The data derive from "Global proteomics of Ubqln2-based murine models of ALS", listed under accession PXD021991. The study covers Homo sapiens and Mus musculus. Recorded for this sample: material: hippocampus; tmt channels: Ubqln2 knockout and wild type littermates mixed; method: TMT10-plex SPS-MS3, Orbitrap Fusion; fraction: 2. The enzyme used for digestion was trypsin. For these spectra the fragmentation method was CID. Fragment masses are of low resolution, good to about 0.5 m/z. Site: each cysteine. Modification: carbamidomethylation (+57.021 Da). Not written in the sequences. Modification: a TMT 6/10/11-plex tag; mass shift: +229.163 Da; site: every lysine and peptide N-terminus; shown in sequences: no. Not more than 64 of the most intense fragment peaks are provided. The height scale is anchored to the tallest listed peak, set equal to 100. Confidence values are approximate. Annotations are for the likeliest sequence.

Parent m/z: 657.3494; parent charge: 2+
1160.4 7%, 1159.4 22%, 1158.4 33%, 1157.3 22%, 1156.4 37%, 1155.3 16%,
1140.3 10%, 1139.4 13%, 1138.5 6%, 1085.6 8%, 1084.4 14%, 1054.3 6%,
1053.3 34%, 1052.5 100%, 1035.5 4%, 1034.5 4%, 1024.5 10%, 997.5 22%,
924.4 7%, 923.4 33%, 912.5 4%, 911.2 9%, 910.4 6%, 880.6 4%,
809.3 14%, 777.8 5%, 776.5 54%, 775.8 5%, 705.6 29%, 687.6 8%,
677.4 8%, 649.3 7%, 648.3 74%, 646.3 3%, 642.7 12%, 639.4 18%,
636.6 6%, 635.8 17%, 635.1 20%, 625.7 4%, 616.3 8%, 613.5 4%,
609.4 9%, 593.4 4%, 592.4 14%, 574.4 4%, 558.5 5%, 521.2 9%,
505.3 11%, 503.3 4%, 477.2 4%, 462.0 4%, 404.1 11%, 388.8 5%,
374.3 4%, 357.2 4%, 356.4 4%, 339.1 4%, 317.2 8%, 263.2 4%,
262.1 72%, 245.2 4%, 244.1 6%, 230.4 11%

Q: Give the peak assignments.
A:
  262.1 y2 +SR
  609.4 y5 +AFE
  809.3 y7 +SL
  910.4 y8 +T
  997.5 y9 +S
  317.2 b1 +S
  404.1 b2 +S
  505.3 b3 +T
  592.4 b4 +S
  705.6 b5 +L
  776.5 b6 +A
  923.4 b7 +F
  1052.5 b8 +E
  1139.4 b9 +S
  244.1 y2-H2O
  521.2 y4-NH3
  574.4 b4-H2O
  687.6 b5-H2O
  1034.5 b8-H2O
  477.2 a3
  677.4 a5
  1024.5 a8
  648.3 precursor-H2O++
  593.4 b4 iso1
  924.4 b7 iso1
  1053.3 b8 iso1
  1140.3 b9 iso1

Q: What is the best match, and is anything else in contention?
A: SSTSLAFESR
Est. probability: 0.99
Could also be: none found

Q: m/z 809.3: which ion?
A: The m/z 809.3 peak is y7, meaning the last 7 residues (SLAFESR), charge 1+.